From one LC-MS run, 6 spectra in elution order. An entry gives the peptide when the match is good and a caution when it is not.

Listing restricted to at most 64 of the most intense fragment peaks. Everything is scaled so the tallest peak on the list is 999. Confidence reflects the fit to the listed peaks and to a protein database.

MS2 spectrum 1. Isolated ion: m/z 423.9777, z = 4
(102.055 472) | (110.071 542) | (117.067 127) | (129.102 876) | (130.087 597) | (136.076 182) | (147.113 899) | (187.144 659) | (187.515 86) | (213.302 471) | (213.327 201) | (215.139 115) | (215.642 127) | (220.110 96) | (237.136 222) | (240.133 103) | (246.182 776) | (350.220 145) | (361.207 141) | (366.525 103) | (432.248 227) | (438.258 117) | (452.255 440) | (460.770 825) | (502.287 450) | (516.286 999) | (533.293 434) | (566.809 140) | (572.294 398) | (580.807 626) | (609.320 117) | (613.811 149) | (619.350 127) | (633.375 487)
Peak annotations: 147.11: y1 +K, 246.18: y2 +V, 361.21: y3 +D, 432.25: y4 +A, 533.29: y5 +T, 452.26: b8^2+, 516.29: b9^2+ +Q, 580.81: b10^2+ +E, 129.10: y1-H2O, 130.09: y1-NH3, 609.32: y11-H2O^2+, 572.29: b10-NH3^2+, 187.14: internal TL-CO, 215.14: internal TL, 102.06: immonium E
Rank 1: SRTLTRTSQETADVK (0.98)
Modifications: none
Theoretical neutral mass: 1691.8802 Da
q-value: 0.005
Source protein: Nuclear pore complex protein Nup93 (Nup93, Q8BJ71)
Residues the ladder does not order: S1-S8

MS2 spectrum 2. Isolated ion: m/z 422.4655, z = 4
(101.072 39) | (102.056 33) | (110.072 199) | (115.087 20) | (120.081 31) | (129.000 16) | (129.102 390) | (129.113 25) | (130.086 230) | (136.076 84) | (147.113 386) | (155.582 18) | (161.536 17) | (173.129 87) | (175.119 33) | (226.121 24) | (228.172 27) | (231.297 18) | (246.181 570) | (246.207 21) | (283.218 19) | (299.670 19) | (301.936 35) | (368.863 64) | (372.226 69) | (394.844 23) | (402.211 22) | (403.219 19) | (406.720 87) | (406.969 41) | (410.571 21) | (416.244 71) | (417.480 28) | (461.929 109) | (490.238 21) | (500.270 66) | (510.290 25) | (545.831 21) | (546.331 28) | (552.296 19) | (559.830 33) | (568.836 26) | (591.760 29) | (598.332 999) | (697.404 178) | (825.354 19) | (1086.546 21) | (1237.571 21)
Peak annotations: no ion series assigned
Rank 1: no confident match

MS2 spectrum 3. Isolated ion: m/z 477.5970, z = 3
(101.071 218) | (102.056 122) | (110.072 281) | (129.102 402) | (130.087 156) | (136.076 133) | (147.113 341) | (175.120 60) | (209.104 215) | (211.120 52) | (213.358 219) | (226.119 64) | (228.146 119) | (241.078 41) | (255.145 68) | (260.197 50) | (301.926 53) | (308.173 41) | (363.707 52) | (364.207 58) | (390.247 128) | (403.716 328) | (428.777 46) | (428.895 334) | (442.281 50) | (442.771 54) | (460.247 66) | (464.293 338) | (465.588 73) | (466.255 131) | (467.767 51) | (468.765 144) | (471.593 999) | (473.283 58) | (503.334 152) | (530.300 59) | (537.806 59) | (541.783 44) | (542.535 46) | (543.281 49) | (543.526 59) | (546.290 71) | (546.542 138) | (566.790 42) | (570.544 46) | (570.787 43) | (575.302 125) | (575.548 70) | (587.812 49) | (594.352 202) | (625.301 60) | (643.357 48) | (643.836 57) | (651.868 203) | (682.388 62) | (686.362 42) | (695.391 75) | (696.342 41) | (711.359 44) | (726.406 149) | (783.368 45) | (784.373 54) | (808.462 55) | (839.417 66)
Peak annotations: 147.11: y1 +K, 390.25: y3 +SR, 503.33: y4 +L, 473.28: y8^2+, 537.81: y9^2+ +E, 594.35: y10^2+ +L, 651.87: y11^2+ +D, 129.10: y1-H2O, 130.09: y1-NH3, 643.36: y11-NH3^2+, 625.30: b5-NH3, 696.34: b6-NH3, 783.37: b7-NH3, 101.07: a1, 471.59: prec-H2O^3+, 102.06: immonium E
Rank 1: QDLERASQLSRK (0.98)
Modifications: none
Theoretical neutral mass: 1429.7637 Da
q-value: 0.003
Source protein: Utrophin (Utrn, E9Q6R7)
Residues the ladder does not order: R5-Q8, S10-R11

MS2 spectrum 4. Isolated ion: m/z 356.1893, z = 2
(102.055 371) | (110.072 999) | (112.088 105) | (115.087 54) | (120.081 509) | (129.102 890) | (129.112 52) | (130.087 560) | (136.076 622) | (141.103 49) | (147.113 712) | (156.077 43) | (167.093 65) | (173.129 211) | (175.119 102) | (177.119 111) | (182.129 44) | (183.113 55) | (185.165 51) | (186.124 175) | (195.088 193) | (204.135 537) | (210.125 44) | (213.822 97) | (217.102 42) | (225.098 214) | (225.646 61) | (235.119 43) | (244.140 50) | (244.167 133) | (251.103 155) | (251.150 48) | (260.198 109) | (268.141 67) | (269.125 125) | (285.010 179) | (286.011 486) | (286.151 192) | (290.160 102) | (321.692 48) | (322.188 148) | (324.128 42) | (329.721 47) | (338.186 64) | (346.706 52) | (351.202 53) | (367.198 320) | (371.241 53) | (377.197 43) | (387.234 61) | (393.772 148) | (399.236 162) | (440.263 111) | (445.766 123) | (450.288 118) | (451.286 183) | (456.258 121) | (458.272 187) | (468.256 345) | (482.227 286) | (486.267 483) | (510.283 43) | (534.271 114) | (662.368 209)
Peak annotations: no ion series assigned
Rank 1: none found

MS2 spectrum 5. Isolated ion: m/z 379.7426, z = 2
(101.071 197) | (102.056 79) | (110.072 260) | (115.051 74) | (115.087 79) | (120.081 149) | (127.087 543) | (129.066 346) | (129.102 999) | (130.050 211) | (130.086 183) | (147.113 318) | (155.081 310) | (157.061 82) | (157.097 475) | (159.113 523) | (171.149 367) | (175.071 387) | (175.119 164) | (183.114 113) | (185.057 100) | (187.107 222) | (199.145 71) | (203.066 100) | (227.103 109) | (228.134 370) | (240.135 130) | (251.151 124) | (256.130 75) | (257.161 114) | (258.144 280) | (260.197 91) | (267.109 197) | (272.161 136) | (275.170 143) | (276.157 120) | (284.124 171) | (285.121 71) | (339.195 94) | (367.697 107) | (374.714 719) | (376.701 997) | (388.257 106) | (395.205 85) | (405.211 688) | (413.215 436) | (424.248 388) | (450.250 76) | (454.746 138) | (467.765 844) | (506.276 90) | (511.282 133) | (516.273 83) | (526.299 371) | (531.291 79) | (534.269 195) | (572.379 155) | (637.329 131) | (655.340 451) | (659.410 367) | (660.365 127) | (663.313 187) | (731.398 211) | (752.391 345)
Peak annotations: 147.11: y1 +K, 275.17: y2 +Q, 388.26: y3 +I, 572.38: y5 +AL, 659.41: y6 +S, 187.11: b2 +VS, 258.14: b3 +A, 129.10: y1-H2O, 130.09: y1-NH3, 257.16: y2-H2O, 240.14: b3-H2O, 159.11: a2, 101.07: immonium Q
Rank 1: VSALIQK (0.90)
Modifications: none
Theoretical neutral mass: 757.4698 Da
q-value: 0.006
Source protein: Bleomycin hydrolase (Blmh, Q8R016)
Residues the ladder does not order: none
Probable second peptide in the scan: AGVVGPELHEK (3+), giving 129.07: b2, 228.13: b3, 276.16: y2, 413.22: y3, 526.30: y4, 655.34: y5, 752.39: y6

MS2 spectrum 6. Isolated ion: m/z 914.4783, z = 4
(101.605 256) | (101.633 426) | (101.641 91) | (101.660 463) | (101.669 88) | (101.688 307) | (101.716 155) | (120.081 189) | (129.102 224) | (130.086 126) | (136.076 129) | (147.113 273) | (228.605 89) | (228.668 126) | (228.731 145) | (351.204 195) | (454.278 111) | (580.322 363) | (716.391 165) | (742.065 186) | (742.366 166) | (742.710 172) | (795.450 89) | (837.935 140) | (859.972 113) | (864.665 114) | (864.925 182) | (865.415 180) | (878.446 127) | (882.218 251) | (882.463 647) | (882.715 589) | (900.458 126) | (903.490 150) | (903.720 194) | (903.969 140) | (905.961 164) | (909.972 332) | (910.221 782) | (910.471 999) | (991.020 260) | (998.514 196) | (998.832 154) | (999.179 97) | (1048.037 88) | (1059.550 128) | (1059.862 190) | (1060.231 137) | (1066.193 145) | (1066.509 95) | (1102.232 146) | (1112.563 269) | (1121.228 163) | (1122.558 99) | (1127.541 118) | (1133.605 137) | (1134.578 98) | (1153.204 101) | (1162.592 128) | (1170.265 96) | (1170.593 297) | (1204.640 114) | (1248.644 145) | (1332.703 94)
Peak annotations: no ion series assigned
Rank 1: not identified

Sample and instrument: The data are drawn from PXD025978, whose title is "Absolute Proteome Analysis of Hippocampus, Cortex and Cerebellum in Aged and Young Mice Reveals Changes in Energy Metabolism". The origin of the sample is Mus musculus. Label-free total protein approach proteomics comparing young (1 month) and aged (22 month) mouse brains. Hippocampus, frontal cortex and cerebellum from five animals per age group were analysed to assess age-related changes in energy metabolism and neurotransmission proteins. Sample details: strain: C57BL/10J; extract: SDS lysate, MED FASP LysC and trypsin digest. enzyme=trypsin. Acquisition details: instrument Q Exactive HF, fragmentation HCD.